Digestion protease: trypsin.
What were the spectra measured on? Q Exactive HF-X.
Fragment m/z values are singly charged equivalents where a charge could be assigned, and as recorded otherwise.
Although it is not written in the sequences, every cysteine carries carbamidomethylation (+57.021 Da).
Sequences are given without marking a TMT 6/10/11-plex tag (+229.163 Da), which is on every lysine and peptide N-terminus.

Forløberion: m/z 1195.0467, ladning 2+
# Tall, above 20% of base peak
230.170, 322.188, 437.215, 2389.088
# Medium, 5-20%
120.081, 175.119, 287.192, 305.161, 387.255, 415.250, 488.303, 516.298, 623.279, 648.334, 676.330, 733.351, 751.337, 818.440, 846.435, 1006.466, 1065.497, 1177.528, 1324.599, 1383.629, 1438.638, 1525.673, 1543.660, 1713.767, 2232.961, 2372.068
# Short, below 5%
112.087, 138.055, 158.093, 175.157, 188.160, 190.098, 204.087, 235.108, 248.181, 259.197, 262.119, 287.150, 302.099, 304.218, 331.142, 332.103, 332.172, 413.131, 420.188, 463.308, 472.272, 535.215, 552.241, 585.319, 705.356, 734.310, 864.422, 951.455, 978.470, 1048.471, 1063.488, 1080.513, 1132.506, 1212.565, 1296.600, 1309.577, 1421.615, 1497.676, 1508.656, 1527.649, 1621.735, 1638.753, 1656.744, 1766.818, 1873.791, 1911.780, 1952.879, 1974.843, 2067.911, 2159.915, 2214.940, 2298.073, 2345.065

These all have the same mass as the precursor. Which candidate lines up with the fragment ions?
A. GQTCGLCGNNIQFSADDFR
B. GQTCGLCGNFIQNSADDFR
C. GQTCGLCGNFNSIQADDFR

C; GQTCGLCGNFNSIQADDFR.

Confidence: near certain, 99%
Matched peaks:
112.087: Imm-R-NH3
120.081: Imm-F
158.093: y1-NH3
175.119: y1
230.170: tag ion
259.197: a1
262.119: internal-NF
287.192: b1
302.099: internal-ADD
305.161: y2-NH3
322.188: y2
331.142: internal-CGL
332.103: internal-CGN
387.255: a2
415.250: b2
420.188: y3-NH3
437.215: y3
488.303: a3
516.298: b3
535.215: y4-NH3
552.241: y4
623.279: y5
648.334: a4
676.330: b4
705.356: a5
733.351: b5
734.310: y6-NH3
751.337: y6
818.440: a6
846.435: b6
864.422: y7
951.455: y8
978.470: a7
1006.466: b7
1048.471: y9-NH3
1063.488: b8
1065.497: y9
1177.528: b9
1212.565: y10
1296.600: a10
1309.577: y11-NH3
1324.599: b10
1383.629: y12
1421.615: b11-NH3
1438.638: b11
1497.676: a12
1508.656: b12-NH3
1525.673: b12
1543.660: y13
1621.735: b13-NH3
1638.753: b13
1656.744: y14
1713.767: y15
1766.818: b14
1873.791: y16
1952.879: b16
1974.843: y17
2067.911: b17
2389.088: p